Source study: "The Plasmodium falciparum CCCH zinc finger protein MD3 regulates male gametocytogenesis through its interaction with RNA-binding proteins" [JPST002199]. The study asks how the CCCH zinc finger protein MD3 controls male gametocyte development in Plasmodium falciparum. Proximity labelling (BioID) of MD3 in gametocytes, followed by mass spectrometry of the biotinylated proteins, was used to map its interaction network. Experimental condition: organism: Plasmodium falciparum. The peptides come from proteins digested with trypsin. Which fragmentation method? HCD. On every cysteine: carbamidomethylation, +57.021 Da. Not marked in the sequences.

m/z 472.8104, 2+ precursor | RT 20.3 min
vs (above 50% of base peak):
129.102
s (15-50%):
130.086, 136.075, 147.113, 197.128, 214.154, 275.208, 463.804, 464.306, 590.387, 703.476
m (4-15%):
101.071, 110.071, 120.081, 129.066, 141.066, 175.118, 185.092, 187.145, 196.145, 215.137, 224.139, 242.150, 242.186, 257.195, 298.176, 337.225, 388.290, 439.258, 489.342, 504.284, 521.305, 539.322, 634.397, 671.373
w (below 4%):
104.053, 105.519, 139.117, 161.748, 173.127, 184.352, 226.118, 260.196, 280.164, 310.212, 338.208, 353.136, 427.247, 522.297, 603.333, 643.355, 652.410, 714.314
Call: QLITTIKK (0.99)
Modified residues: none | Monoisotopic mass: 943.6066 Da | Error: -0.4 ppm | Intensity explained: 67% | Backbone bonds with an ion: 6 of 7 | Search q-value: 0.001 | Precursor neutral mass: 943.606 Da | Order not fixed by the main ion series: Q1-L2
Ion assignments: 101.071 a1+; 129.102 y1-H2O+; 130.086 y1-NH3+; 147.113 y1+; 214.154 a2+; 224.139 b2-H2O+; 242.150 b2+; 242.186 internal IK; 257.195 y2-H2O+; 275.208 y2+; 337.225 b3-H2O+; 338.208 b3-NH3+; 388.290 y3+; 439.258 b4-NH3+; 463.804 prec-H2O++; 464.306 prec-H2O++ iso1; 489.342 y4+; 539.322 b5-H2O+; 590.387 y5+; 652.410 b6-H2O+; 703.476 y6+